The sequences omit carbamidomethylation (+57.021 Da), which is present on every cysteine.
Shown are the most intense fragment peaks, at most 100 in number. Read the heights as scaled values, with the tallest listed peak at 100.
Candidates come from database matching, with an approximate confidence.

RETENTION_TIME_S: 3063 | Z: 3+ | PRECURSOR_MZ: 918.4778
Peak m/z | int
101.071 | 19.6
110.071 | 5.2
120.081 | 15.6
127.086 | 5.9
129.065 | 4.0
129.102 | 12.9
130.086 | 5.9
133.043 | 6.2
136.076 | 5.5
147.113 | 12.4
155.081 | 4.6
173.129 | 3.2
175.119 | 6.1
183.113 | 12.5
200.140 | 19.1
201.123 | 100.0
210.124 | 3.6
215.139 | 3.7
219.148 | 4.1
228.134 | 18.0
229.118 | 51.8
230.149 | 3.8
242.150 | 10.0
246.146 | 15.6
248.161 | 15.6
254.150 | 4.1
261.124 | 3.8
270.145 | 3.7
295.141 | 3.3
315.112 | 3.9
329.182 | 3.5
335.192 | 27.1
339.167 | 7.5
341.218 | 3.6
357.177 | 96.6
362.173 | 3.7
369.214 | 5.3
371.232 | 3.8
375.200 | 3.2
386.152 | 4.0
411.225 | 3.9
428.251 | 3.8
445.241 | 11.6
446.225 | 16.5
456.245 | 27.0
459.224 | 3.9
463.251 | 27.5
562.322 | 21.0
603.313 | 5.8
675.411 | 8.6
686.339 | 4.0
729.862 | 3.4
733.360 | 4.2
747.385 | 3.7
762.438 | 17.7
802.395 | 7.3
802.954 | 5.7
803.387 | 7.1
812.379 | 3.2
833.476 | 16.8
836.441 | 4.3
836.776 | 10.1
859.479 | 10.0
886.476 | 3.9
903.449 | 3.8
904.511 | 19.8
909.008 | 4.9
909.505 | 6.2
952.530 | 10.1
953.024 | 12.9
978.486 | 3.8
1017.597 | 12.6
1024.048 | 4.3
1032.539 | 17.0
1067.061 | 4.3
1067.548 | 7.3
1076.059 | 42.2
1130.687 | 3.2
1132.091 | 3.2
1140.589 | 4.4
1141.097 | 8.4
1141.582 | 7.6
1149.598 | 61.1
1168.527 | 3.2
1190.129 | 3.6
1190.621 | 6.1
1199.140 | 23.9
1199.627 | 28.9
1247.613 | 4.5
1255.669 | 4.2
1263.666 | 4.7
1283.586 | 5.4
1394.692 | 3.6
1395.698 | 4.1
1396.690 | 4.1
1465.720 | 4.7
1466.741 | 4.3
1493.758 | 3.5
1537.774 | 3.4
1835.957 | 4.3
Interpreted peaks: 147.113 y1 | 248.161 y2 | 335.192 y3 | 463.251 y4 | 562.322 y5 | 675.411 y6 | 762.438 y7 | 833.476 y8 | 904.511 y9 | 1017.597 y10 | 1130.687 y11 | 859.479 y16^2+ | 909.008 y17^2+ | 952.530 y18^2+ | 1032.539 y19^2+ | 1076.059 y20^2+ | 1149.598 y21^2+ | 1199.140 y22^2+ | 229.118 b2 | 357.177 b3 | 456.245 b4 | 603.313 b5 | 812.379 b14^2+ | 129.102 y1-18 | 130.086 y1-17 | 230.149 y2-18 | 445.241 y4-18 | 446.225 y4-17 | 1067.061 y20-18^2+ | 1067.548 y20-17^2+ | 1140.589 y21-18^2+ | 1190.129 y22-18^2+ | 1190.621 y22-17^2+ | 339.167 b3-18 | 201.123 a2 | 329.182 a3 | 428.251 a4 | 200.140 internal QV-28 | 215.139 internal TL | 228.134 internal QV | 242.150 internal LQ | 341.218 internal LQV | 371.232 internal ASLV | 375.200 internal QVF | 101.071 immonium Q | 120.081 immonium F | 133.043 immonium C(cam) | 909.505 y17^2+ M+1 | 953.024 y18^2+ M+1 | 1141.097 y21-18^2+ M+1
Top hit: DLQVFSCSVNSERTLLAASLVQSTK (99%)
Monoisotopic mass: 2752.4065 Da
Error: +1.8 ppm
Precursor neutral mass: 2752.412 Da

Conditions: Dissociation method: HCD. Material: synthetic peptides.